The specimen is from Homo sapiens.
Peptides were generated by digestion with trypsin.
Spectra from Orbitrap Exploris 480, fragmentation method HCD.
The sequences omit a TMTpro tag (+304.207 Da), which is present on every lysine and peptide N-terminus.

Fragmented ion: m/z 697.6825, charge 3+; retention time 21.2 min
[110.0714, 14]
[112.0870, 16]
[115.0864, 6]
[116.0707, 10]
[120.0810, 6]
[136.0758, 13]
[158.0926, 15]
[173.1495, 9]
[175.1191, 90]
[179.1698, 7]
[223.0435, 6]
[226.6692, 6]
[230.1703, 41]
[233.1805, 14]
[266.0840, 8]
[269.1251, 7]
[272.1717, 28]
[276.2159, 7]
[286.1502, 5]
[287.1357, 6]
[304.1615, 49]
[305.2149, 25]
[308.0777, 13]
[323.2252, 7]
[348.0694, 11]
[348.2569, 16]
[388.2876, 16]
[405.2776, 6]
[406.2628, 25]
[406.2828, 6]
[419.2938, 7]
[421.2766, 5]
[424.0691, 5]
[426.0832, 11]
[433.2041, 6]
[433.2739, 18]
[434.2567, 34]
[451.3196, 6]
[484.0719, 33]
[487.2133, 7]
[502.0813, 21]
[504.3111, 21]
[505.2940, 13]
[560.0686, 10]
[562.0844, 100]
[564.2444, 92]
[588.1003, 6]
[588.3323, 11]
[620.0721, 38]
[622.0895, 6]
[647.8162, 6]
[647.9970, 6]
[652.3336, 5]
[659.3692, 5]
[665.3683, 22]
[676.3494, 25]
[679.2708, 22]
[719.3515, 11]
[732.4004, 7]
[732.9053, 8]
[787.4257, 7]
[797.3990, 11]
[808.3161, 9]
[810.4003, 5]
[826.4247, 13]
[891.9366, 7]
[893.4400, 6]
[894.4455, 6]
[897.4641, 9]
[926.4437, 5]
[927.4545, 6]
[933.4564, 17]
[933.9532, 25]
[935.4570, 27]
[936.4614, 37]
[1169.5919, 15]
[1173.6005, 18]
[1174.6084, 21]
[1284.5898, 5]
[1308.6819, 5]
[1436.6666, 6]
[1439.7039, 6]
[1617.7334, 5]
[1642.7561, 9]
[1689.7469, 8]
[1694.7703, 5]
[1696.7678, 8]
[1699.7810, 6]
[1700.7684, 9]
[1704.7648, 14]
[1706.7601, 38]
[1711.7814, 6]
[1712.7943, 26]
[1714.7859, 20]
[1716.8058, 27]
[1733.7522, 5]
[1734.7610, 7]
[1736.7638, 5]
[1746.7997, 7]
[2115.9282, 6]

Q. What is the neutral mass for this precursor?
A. 2090.026 Da = 3 × (m/z − 1.00728).

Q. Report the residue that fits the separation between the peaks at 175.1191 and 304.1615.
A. The distance between the peaks is 129.0424, which fits the residue mass of glutamate (E), 129.0426.

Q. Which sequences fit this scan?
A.
#1 EAM[Oxidation]AQKEDMEER (prob. 99%)

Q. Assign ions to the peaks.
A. 564.2444 -> y(4); 175.1191 -> y(1); 304.1615 -> y(2); 434.2567 -> b(1); 406.2628 -> a(1); 676.3494 -> p-64(3+); 305.2149 -> whole tag; 679.2708 -> y(5); 112.0870 -> R-17 immonium; 158.0926 -> y(1)-17; 505.2940 -> b(2); 588.3323 -> b(3)-64; 808.3161 -> y(6); 787.4257 -> b(5)-64; 287.1357 -> y(2)-17; 1439.7039 -> y(9); 894.4455 -> b(10)(2+); 433.2041 -> y(3); 659.3692 -> b(4)-64; 652.3336 -> b(3); 286.1502 -> y(2)-18

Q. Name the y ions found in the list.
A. y1, y2, y3, y4, y5, y6 and y9.